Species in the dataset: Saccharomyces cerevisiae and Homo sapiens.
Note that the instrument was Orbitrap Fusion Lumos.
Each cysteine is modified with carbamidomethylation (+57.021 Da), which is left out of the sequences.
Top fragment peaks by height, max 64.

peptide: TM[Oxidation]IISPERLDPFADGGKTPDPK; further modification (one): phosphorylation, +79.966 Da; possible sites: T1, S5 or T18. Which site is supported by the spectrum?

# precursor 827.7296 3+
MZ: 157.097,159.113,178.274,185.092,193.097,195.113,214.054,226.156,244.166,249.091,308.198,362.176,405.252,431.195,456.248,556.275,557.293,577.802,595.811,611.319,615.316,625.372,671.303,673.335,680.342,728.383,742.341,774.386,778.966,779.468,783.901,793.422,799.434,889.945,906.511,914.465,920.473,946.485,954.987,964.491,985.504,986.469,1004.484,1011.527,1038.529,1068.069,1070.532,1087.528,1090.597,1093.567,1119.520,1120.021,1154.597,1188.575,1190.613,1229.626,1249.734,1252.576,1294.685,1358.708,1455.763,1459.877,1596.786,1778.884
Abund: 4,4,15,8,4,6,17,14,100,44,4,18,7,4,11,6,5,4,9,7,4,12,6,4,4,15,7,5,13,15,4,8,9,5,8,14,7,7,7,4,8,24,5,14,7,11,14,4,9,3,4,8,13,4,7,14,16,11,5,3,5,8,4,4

What is seen for b2 at 249.091 and b3 at 362.176 fits S5 and does not fit T1. Looking at y8 at 799.434, y10 at 985.504 and y12 at 1229.626, the match is with S5, not with T18. Assigned site S5: TM[Oxidation]IIS[Phospho]PERLDPFADGGKTPDPK.

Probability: 99%
Annotated peaks: b2-CH4SO at 185.092, y2-H2O at 226.156, y2 at 244.166, b2 at 249.091, b3 at 362.176, internal-DPFA at 431.195, y4 at 456.248, y5 at 557.293, b10-H3PO4 2+ at 577.802, internal-PERLD at 611.319, y12 2+ at 615.316, y8 at 799.434, y9 at 914.465, y17 2+ at 920.473, y18-H3PO4 2+ at 954.987, b18-H3PO4 2+ at 964.491, y10 at 985.504, b18-H2O 2+ at 1004.484, y19-H3PO4 2+ at 1011.527, y20-H3PO4 2+ at 1068.069, b20-H3PO4 2+ at 1070.532, b20 2+ at 1119.520, b20 2+ isotope at 1120.021, b10-H3PO4 at 1154.597, b10-CH4SO at 1188.575, y12 at 1229.626, b10 at 1252.576